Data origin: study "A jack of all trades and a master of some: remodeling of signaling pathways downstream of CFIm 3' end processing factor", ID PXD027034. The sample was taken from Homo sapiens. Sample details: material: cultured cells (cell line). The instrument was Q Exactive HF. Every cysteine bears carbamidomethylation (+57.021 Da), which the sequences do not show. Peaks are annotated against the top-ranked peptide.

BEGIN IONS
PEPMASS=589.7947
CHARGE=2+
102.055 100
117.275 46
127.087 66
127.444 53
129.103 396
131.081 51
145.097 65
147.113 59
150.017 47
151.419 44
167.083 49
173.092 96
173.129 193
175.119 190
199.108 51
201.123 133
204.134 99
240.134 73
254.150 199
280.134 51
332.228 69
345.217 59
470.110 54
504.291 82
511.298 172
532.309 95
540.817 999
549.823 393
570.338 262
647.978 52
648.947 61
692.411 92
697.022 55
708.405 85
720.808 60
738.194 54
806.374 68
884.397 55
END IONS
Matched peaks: none made
Interpretation: no confident match
Observed mass: 1177.575 Da